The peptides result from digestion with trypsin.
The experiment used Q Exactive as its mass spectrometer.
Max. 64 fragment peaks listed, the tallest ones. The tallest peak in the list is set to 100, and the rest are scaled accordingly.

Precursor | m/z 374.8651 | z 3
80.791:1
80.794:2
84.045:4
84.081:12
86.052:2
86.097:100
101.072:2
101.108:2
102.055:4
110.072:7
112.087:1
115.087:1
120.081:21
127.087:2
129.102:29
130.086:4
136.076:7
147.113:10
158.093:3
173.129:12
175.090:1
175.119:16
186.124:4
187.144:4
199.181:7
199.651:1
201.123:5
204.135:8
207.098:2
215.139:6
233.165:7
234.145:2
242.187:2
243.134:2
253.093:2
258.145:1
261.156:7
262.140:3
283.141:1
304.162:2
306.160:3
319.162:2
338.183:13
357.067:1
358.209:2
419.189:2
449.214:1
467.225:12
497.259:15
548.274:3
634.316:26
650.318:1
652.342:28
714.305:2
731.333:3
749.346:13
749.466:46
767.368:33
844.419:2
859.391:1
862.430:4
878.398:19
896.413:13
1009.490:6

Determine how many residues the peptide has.
9 residues.

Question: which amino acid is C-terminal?
Residue: arginine (R).

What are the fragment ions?
y1 = 175.119; y2 = 338.183; y3 = 467.225; y5 = 652.342; y6 = 767.368; y7 = 896.413; y8 = 1009.490; y1-NH3 = 158.093; y3-H2O = 449.214; y7-H2O = 878.398; a2 = 199.181; int. GK = 186.124; int. IE-CO = 215.139; int. IE = 243.134; int. KE = 258.145; immonium E-H2O = 84.045; immonium K-NH3 = 84.081; immonium L/I = 86.097; immonium K = 101.108; immonium E = 102.055; immonium R-NH3 = 112.087; immonium Y = 136.076

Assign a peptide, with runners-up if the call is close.
IIEN(deam)GKEYR, confident